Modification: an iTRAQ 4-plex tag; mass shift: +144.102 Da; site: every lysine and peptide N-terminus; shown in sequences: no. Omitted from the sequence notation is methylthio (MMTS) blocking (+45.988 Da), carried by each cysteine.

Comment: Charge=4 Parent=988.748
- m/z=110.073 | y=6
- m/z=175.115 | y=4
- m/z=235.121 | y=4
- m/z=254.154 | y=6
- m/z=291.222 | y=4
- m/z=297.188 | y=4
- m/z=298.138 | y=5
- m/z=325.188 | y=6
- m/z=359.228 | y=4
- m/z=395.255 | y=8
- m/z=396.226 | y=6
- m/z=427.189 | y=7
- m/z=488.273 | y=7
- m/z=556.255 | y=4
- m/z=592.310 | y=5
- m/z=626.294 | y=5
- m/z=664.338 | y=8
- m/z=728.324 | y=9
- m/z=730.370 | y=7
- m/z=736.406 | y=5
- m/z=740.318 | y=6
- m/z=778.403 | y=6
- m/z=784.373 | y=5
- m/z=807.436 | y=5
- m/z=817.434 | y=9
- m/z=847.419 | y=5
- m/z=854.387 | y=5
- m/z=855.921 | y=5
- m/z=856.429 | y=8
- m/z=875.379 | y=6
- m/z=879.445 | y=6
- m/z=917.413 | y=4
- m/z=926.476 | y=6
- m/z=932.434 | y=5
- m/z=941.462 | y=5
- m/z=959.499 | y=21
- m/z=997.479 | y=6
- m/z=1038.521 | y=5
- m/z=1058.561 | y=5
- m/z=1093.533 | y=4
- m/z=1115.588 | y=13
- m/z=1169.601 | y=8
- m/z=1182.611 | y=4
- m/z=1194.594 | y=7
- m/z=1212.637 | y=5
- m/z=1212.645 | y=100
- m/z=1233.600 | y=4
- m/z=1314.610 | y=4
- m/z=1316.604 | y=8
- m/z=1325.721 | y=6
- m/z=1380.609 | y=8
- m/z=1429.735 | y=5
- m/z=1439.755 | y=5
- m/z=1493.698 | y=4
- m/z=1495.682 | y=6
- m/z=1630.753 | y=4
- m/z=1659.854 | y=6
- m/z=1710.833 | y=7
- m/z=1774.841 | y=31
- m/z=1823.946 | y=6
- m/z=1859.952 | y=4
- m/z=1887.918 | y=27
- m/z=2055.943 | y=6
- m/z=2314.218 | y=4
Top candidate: IHPGDAM(ox)DKNLYDLPAEEQANIPGVAASLEEALR
Estimated confidence: probable
PTMs: oxidation on M7; Molecular formula: C166[13C]6H275N45[15N]2O57S; Intensity explained: 50%; Cleavages seen: 14 of 33; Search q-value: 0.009; Protein match: Glutamine synthetase (glnA, B7J4K9); Organism: Acidithiobacillus ferrooxidans
Peak identities:
- m/z=110.073 | y=6 | label=H immonium
- m/z=175.115 | y=4 | label=y1
- m/z=235.121 | y=4 | label=?
- m/z=254.154 | y=6 | label=?
- m/z=291.222 | y=4 | label=?
- m/z=297.188 | y=4 | label=?
- m/z=298.138 | y=5 | label=?
- m/z=325.188 | y=6 | label=?
- m/z=359.228 | y=4 | label=y3
- m/z=395.255 | y=8 | label=b2
- m/z=396.226 | y=6 | label=?
- m/z=427.189 | y=7 | label=?
- m/z=488.273 | y=7 | label=y4
- m/z=556.255 | y=4 | label=?
- m/z=592.310 | y=5 | label=?
- m/z=626.294 | y=5 | label=?
- m/z=664.338 | y=8 | label=b5
- m/z=728.324 | y=9 | label=?
- m/z=730.370 | y=7 | label=?
- m/z=736.406 | y=5 | label=?
- m/z=740.318 | y=6 | label=?
- m/z=778.403 | y=6 | label=?
- m/z=784.373 | y=5 | label=?
- m/z=807.436 | y=5 | label=?
- m/z=817.434 | y=9 | label=y7
- m/z=847.419 | y=5 | label=?
- m/z=854.387 | y=5 | label=?
- m/z=855.921 | y=5 | label=?
- m/z=856.429 | y=8 | label=?
- m/z=875.379 | y=6 | label=?
- m/z=879.445 | y=6 | label=?
- m/z=917.413 | y=4 | label=?
- m/z=926.476 | y=6 | label=?
- m/z=932.434 | y=5 | label=?
- m/z=941.462 | y=5 | label=?
- m/z=959.499 | y=21 | label=y9
- m/z=997.479 | y=6 | label=?
- m/z=1038.521 | y=5 | label=?
- m/z=1058.561 | y=5 | label=y10
- m/z=1093.533 | y=4 | label=?
- m/z=1115.588 | y=13 | label=y11
- m/z=1169.601 | y=8 | label=?
- m/z=1182.611 | y=4 | label=?
- m/z=1194.594 | y=7 | label=?
- m/z=1212.637 | y=5 | label=?
- m/z=1212.645 | y=100 | label=y12
- m/z=1233.600 | y=4 | label=?
- m/z=1314.610 | y=4 | label=?
- m/z=1316.604 | y=8 | label=?
- m/z=1325.721 | y=6 | label=y13
- m/z=1380.609 | y=8 | label=?
- m/z=1429.735 | y=5 | label=?
- m/z=1439.755 | y=5 | label=y14
- m/z=1493.698 | y=4 | label=?
- m/z=1495.682 | y=6 | label=?
- m/z=1630.753 | y=4 | label=?
- m/z=1659.854 | y=6 | label=?
- m/z=1710.833 | y=7 | label=b13-CH4SO
- m/z=1774.841 | y=31 | label=b13
- m/z=1823.946 | y=6 | label=?
- m/z=1859.952 | y=4 | label=?
- m/z=1887.918 | y=27 | label=b14
- m/z=2055.943 | y=6 | label=?
- m/z=2314.218 | y=4 | label=?

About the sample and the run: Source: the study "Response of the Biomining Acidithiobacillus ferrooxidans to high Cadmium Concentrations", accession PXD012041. The sample was taken from Acidithiobacillus ferrooxidans ATCC 53993. Recorded for this sample: strain: ATCC 53993; material: cells; itraq mix: control (114), adapted to 100 mM CdSO4 (115), 60 min shock in 75 mM CdSO4 (116). Peptides were generated by digestion with trypsin. Measured on TripleTOF 5600.